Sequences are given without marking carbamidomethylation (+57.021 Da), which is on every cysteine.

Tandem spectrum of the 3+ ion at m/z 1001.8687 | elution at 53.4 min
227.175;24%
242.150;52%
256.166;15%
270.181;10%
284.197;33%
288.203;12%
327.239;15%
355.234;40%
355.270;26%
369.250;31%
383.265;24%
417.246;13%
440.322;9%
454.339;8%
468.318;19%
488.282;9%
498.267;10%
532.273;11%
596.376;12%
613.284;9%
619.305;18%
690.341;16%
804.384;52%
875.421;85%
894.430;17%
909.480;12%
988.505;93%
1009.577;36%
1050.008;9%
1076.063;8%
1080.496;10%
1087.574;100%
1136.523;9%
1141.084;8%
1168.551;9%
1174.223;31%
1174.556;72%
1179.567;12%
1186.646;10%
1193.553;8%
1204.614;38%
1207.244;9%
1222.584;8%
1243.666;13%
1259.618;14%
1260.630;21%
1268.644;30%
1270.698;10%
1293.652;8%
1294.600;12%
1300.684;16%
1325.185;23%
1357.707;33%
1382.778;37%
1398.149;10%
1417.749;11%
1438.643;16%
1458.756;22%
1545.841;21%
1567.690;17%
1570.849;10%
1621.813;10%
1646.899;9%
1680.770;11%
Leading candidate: AVALLQGAERPYIYTGGGVVLANASDELR
Assignment confidence: secure
Other contenders: -
PTMs: none
Elemental formula: C133H215N37O42
Calculated mass: 3002.5825 Da
Mass error: +0.6 ppm
Matched intensity: 70%
Neutral mass: 3002.584 Da
Order not shown by the fragments: A1-A3, G7-E9, P11-I13, L28-R29
Fragment ions:
227.175;24% = int. LL
242.150;52% = b3
256.166;15% = int. GVV
270.181;10% = unknown
284.197;33% = int. VAL
288.203;12% = y2
327.239;15% = a4
355.234;40% = b4
355.270;26% = unknown
369.250;31% = int. GVVL
383.265;24% = int. VVLA
417.246;13% = y3
440.322;9% = a5
454.339;8% = unknown
468.318;19% = b5
488.282;9% = unknown
498.267;10% = unknown
532.273;11% = y4
596.376;12% = b6
613.284;9% = unknown
619.305;18% = y5
690.341;16% = y6
804.384;52% = y7
875.421;85% = y8
894.430;17% = unknown
909.480;12% = b18++
988.505;93% = y9
1009.577;36% = b10
1050.008;9% = unknown
1076.063;8% = y20++
1080.496;10% = unknown
1087.574;100% = y10
1136.523;9% = unknown
1141.084;8% = unknown
1168.551;9% = unknown
1174.223;31% = unknown
1174.556;72% = unknown
1179.567;12% = unknown
1186.646;10% = y11
1193.553;8% = unknown
1204.614;38% = y23++
1207.244;9% = unknown
1222.584;8% = unknown
1243.666;13% = y12
1259.618;14% = unknown
1260.630;21% = unknown
1268.644;30% = y24++
1270.698;10% = unknown
1293.652;8% = unknown
1294.600;12% = unknown
1300.684;16% = y13
1325.185;23% = y25++
1357.707;33% = y14
1382.778;37% = b13
1398.149;10% = unknown
1417.749;11% = unknown
1438.643;16% = unknown
1458.756;22% = y15
1545.841;21% = b14
1567.690;17% = unknown
1570.849;10% = unknown
1621.813;10% = y16
1646.899;9% = b15
1680.770;11% = unknown

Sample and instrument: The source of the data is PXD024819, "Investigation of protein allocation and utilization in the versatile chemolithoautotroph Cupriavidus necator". Species: Cupriavidus necator H16. Recorded for this sample: strain: H16 (DSM 428); genome: GCA_000009285.2; material: whole cells; setting: chemostat steady state; medium: minimal medium, ammonium limitation (fructose carbon source); dilution rate: 0.25 per hour. The digesting enzyme was trypsin. For these measurements the instrument was Q Exactive HF and fragmentation was done by HCD.